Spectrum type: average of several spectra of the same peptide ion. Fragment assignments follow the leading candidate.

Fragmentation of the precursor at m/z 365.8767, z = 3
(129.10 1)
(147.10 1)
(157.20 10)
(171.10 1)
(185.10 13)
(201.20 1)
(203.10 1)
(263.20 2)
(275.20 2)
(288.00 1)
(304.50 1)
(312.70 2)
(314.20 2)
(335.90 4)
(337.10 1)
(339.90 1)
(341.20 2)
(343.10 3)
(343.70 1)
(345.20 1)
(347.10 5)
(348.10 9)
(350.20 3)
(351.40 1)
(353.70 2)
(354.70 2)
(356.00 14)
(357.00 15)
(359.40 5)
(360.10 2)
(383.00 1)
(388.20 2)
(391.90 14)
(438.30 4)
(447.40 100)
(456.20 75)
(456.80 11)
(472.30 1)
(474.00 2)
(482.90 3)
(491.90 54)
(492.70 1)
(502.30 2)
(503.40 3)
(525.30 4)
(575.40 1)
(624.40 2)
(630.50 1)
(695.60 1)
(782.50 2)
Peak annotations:
447.40 y9-H2O^2
456.20 y9^2
491.90 y10^2
391.90 y8^2
185.10 b2
157.20 a2
348.10 y7^2
525.30 y5
482.90 y10-H2O^2
312.70 y6^2
360.10 precursor-H2O^3
388.20 y4
275.20 y3
Proposed peptide: LAESAVHLGAK
Confidence in the match: 0.99
Modifications: none; Molecular formula: C48H82N14O15; Intensity explained: 73%; Cleavages seen: 8 of 10; Residues the ladder does not order: G9-K11

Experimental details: The material is from Schizosaccharomyces pombe. Dissociation method: CID. Fragments were measured at unit resolution, so match them within 0.5 m/z.